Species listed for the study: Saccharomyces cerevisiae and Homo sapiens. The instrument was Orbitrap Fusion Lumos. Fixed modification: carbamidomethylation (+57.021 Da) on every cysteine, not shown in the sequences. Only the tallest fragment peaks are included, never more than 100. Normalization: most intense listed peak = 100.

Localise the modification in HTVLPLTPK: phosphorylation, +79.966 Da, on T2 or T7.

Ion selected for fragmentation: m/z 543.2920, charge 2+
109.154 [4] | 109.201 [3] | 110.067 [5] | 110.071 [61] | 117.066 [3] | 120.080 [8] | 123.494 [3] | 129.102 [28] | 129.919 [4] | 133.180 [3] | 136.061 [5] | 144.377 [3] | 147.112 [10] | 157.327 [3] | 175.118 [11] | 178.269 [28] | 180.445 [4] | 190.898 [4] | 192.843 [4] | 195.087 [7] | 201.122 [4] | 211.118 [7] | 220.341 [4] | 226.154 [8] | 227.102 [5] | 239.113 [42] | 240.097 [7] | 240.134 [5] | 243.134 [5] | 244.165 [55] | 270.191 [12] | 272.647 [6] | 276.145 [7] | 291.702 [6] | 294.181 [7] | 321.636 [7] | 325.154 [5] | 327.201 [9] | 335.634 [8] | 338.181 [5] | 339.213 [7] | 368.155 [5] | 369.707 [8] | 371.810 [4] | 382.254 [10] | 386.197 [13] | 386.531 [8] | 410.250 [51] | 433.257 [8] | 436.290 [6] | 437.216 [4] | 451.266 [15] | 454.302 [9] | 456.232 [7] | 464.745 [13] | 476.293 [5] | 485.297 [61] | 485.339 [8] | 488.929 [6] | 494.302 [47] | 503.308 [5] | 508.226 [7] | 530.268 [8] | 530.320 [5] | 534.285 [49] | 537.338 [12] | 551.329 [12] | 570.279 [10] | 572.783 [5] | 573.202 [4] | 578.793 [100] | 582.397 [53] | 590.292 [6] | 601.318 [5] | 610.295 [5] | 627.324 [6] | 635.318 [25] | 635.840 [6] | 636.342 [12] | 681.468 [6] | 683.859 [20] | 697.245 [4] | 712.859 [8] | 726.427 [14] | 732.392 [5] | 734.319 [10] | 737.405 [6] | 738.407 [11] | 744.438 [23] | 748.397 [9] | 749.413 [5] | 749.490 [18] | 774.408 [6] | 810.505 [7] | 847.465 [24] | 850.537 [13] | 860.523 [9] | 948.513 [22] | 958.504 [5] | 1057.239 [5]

For b2 at 239.113, y5 at 635.318 and y7 at 847.465, T7 gives a match and placement on T2 gives none. Site = T7; peptide = HTVLPLT[Phospho]PK.

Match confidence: 0.99
Fragment annotation:
m/z 147.11: y1
m/z 244.17: y2
m/z 635.32: y5
m/z 748.40: y6
m/z 847.47: y7
m/z 948.51: y8
m/z 239.11: b2
m/z 338.18: b3
m/z 451.27: b4
m/z 129.10: y1-H2O
m/z 226.15: y2-H2O
m/z 327.20: y3-H3PO4
m/z 537.34: y5-H3PO4
m/z 749.49: y7-H3PO4
m/z 850.54: y8-H3PO4
m/z 433.26: b4-H2O
m/z 744.44: b7-H3PO4
m/z 211.12: a2
m/z 494.30: parent-H3PO4 2+
m/z 534.29: parent-H2O 2+
m/z 110.07: Imm-H
m/z 749.41: y6 iso1